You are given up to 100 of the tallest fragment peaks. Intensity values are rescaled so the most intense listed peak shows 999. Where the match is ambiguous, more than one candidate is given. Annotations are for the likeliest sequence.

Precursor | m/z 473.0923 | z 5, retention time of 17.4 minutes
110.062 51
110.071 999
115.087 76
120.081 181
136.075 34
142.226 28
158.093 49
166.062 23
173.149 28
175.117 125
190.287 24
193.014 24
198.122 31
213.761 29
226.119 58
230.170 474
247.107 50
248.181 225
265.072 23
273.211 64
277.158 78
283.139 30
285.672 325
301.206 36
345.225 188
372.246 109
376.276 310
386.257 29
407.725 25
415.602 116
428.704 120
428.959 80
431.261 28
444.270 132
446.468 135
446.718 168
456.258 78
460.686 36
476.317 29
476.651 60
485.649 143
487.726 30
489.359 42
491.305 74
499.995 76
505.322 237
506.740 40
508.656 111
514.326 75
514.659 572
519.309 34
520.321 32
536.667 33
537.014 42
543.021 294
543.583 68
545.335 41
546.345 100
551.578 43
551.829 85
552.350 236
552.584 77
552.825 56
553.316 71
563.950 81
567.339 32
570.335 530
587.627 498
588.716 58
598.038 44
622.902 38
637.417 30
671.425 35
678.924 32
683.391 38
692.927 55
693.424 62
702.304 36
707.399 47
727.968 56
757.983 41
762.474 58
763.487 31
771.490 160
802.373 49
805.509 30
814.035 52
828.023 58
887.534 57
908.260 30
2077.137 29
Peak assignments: immonium H = 110.071; y1-NH3 = 158.093; y1 = 175.117; internal-PQ-CO = 198.122; internal-PQ = 226.119; tag ion = 230.170; y5-NH3++ = 277.158; internal-PQG = 283.139; y5++ = 285.672; y3 = 345.225; b5+++ = 415.602; b4++ = 444.270; y4-NH3 = 456.258; b7+++ = 485.649; b8+++ = 514.659; b9+++ = 552.350; y5-NH3 = 553.316; y5 = 570.335; b10+++ = 598.038; b5++ = 622.902; b6++ = 671.425; y6 = 707.399; b7++ = 727.968; b8-H2O++ = 762.474; b8++ = 771.490; b9++ = 828.023; b4 = 887.534
Likeliest peptide: [+229.1629]-NK[+229.1629]ADK[+229.1629]PLSIHPQGIR
Match confidence: near certain
PTMs: a TMT 6/10/11-plex tag on the N-terminus, a TMT 6/10/11-plex tag on K2 and a TMT 6/10/11-plex tag on K5 | Precursor mass error: -0.4 ppm | Bond coverage: 9 of 14 | Protein's organism: Homo sapiens | Measured neutral mass: 2360.425 Da

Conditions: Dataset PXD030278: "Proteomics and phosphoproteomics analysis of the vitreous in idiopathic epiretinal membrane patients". The sample analysed here came from Homo sapiens. Protease for the digest: trypsin. Fragment spectra were generated by HCD and measured on Orbitrap Exploris 480.